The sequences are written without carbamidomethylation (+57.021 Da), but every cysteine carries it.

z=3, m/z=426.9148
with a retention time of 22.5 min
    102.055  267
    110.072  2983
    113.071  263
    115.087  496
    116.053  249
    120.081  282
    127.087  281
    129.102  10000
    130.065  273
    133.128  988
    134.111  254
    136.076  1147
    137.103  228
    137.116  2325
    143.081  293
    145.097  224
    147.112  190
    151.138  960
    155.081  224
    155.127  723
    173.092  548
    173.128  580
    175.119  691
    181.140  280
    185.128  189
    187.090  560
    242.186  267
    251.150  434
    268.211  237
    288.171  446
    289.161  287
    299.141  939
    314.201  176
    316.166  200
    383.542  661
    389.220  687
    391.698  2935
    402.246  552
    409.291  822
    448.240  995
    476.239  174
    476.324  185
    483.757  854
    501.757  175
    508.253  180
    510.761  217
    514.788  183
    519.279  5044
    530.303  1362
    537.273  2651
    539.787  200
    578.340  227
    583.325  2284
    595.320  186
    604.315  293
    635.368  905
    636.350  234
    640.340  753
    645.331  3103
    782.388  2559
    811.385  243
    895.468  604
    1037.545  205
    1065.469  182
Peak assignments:
- y1 +R, 175.119
- y2 +N, 289.161
- y3 +L, 402.246
- y4 +Q, 530.303
- y5 +D, 645.331
- y6 +H, 782.388
- y6++, 391.698
- y7 +L, 895.468
- y7++, 448.240
- y8++ +A, 483.757
- y9 +A, 1037.545
- y9++, 519.279
- y10++ +K, 583.325
- y10+++, 389.220
- b2 +LK, 242.186
- y9-NH3++, 510.761
- int. AA-CO, 115.087
- int. AA, 143.081
- int. AL, 185.128
- int. LH, 251.150
- H immonium, 110.072
Call: LKAALHDQLNR
Estimated probability: 0.99
Modified residues: none; Calculated mass: 1277.7204 Da; Intensity explained: 47%; Bond coverage: 10 of 10; From protein: snRNA-activating protein complex subunit 5 (SNAPC5, O75971); Location: 18-28; Protein's organism: Homo sapiens; Stretches of unproven order: none

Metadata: Organism(s): Homo sapiens. Recorded for this sample: extract: whole proteome; method: triplex SILAC (light/medium/heavy), basic reversed-phase fractionation, Q Exactive; silac mix: light lenalidomide 1 uM, medium lenalidomide 10 uM, heavy DMSO; fraction: 04. Enzymatic digestion was performed using trypsin. The spectra were recorded with HCD fragmentation.